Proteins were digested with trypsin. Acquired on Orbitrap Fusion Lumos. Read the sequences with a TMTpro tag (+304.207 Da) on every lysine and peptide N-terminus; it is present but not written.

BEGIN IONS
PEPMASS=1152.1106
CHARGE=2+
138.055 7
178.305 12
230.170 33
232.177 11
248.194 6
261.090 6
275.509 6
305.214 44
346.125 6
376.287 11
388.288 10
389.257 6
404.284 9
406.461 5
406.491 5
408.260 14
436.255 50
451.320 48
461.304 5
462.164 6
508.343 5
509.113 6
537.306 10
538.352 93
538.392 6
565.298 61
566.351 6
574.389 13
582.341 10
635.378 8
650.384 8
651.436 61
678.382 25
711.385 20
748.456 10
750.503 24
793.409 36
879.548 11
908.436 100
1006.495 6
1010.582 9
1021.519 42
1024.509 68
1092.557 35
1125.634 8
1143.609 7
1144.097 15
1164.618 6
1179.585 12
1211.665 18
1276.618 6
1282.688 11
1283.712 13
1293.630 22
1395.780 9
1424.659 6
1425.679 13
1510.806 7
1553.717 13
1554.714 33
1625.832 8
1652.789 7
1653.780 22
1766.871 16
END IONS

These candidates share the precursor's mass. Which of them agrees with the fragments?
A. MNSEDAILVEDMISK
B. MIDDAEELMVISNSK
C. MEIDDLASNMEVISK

It is C, MEIDDLASNMEVISK.

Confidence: near certain, 99%
Interpreted peaks: {"451.320": "y1 +K", "538.352": "y2 +S", "651.436": "y3 +I", "750.503": "y4 +V", "879.548": "y5 +E", "1010.582": "y6 +M", "1211.665": "y8 +SN", "1282.688": "y9 +A", "1395.780": "y10 +L", "1510.806": "y11 +D", "1625.832": "y12 +D", "436.255": "b1 +M", "565.298": "b2 +E", "678.382": "b3 +I", "793.409": "b4 +D", "908.436": "b5 +D", "1021.519": "b6 +L", "1092.557": "b7 +A", "1179.585": "b8 +S", "1293.630": "b9 +N", "1424.659": "b10 +M", "1553.717": "b11 +E", "1652.789": "b12 +V", "408.260": "a1", "537.306": "a2", "650.384": "a3", "261.090": "internal ME", "462.164": "internal SNME", "305.214": "whole tag"}